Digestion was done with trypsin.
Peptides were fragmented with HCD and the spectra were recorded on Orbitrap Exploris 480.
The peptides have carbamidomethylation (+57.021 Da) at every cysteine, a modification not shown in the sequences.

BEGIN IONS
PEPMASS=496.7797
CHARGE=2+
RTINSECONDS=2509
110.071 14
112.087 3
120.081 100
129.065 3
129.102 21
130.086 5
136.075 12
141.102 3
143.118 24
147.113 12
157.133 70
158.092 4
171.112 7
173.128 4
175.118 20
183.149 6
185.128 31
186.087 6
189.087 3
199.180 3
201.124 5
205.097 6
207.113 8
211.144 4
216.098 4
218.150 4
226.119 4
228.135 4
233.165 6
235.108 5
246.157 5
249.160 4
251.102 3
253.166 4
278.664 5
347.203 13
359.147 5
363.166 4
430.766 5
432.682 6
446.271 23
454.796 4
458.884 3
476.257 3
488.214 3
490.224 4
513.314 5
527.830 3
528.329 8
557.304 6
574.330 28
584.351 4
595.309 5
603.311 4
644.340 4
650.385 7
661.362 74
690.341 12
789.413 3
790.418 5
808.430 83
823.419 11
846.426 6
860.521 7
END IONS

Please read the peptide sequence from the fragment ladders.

Converting the precursor at m/z 496.7797 (2+) to neutral mass gives 991.545 Da.

Take water plus a proton (19.018) as the start and read the y series from the C-terminus:
y1 175.118: +156.100 = R
y2 246.157: +71.039 = A
y3 347.203: +101.046 = T
y4 446.271: +99.068 = V
y5 574.330: +128.059 = Q
y6 661.362: +87.032 = S
y7 808.430: +147.068 = F
How far from the last y ion to MH+? 184.12 = a gap, perhaps A + L/I

That gives [184.12]FSQVTAR; these steps do not settle the rest.

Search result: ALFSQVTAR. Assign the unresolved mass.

Gap 184.12 -> AL (184.121)
Whole peptide: calculated 991.545 Da, measured 991.545.

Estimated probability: 99%
Fragment annotation:
ion	m/z
F immonium	120.08
y7	808.43
y6	661.36
a2	157.13
b2	185.13
y5	574.33
y4	446.27
y1	175.12
y3	347.20
int FS-CO	207.11
y5-NH3	557.30
int FS	235.11
y2	246.16
y7-H2O	790.42
int VT	201.12
y5-H2O++	278.66
y1-NH3	158.09
int QV	228.14
int VT-CO	173.13
y6-NH3	644.34
int SQ	216.10
int FSQ	363.17
R-NH3 immonium	112.09
Likely also present: FGVSIEGER (2+), giving b2 205.10, y4 490.22, y5 603.31, b7 690.34, y7 789.41, y8 846.43